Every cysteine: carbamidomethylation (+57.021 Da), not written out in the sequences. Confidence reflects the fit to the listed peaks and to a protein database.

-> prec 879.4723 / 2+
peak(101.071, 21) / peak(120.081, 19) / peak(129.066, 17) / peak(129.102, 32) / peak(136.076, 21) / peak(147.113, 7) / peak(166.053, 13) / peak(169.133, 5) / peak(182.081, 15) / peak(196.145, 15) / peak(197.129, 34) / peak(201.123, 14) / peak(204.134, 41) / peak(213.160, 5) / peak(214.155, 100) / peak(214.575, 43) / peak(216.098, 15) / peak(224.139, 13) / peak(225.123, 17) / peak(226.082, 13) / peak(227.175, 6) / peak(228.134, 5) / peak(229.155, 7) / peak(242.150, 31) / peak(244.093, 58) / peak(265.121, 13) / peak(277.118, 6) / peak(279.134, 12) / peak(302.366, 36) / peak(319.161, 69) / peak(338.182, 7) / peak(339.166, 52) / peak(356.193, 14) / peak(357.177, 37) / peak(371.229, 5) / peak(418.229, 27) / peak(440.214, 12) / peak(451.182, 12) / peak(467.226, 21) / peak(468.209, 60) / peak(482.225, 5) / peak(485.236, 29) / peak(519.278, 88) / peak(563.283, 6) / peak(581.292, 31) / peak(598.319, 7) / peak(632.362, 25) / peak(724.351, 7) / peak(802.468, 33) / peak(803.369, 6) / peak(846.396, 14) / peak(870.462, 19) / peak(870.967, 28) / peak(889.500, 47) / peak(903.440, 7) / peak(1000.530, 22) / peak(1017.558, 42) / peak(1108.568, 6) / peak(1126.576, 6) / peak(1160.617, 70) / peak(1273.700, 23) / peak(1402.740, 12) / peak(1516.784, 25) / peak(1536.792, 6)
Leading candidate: QINELE[Methyl]QSGLITVDGK (very likely)
Mods: methylation on E6
Theoretical neutral mass: 1756.9207 Da
Explained intensity: 79%
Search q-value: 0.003
Peak assignments:
peak(101.071, 21) = a1 / peak(120.081, 19) = none / peak(129.066, 17) = none / peak(129.102, 32) = y1-H2O / peak(136.076, 21) = none / peak(147.113, 7) = y1 / peak(166.053, 13) = none / peak(169.133, 5) = none / peak(182.081, 15) = none / peak(196.145, 15) = none / peak(197.129, 34) = none / peak(201.123, 14) = TV internal / peak(204.134, 41) = y2 / peak(213.160, 5) = none / peak(214.155, 100) = a2 / peak(214.575, 43) = none / peak(216.098, 15) = QS internal / peak(224.139, 13) = b2-H2O / peak(225.123, 17) = b2-NH3 / peak(226.082, 13) = NE-H2O internal / peak(227.175, 6) = LI internal / peak(228.134, 5) = IN internal / peak(229.155, 7) = none / peak(242.150, 31) = b2 / peak(244.093, 58) = NE internal / peak(265.121, 13) = none / peak(277.118, 6) = none / peak(279.134, 12) = none / peak(302.366, 36) = none / peak(319.161, 69) = y3 / peak(338.182, 7) = b3-H2O / peak(339.166, 52) = b3-NH3 / peak(356.193, 14) = b3 / peak(357.177, 37) = INE internal / peak(371.229, 5) = SGLI internal / peak(418.229, 27) = y4 / peak(440.214, 12) = none / peak(451.182, 12) = none / peak(467.226, 21) = b4-H2O / peak(468.209, 60) = b4-NH3 / peak(482.225, 5) = none / peak(485.236, 29) = b4 / peak(519.278, 88) = y5 / peak(563.283, 6) = none / peak(581.292, 31) = b5-NH3 / peak(598.319, 7) = b5 / peak(632.362, 25) = y6 / peak(724.351, 7) = b6-NH3 / peak(802.468, 33) = y8 / peak(803.369, 6) = none / peak(846.396, 14) = none / peak(870.462, 19) = precursor-H2O++ / peak(870.967, 28) = precursor-H2O++ 13C / peak(889.500, 47) = y9 / peak(903.440, 7) = none / peak(1000.530, 22) = y10-NH3 / peak(1017.558, 42) = y10 / peak(1108.568, 6) = b10-H2O / peak(1126.576, 6) = b10 / peak(1160.617, 70) = y11 / peak(1273.700, 23) = y12 / peak(1402.740, 12) = y13 / peak(1516.784, 25) = y14 / peak(1536.792, 6) = b14-H2O

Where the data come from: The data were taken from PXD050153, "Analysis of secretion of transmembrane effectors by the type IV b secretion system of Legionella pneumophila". Derived from Legionella pneumophila. Digestion: trypsin. Mass spectrometer Q Exactive, fragmentation HCD.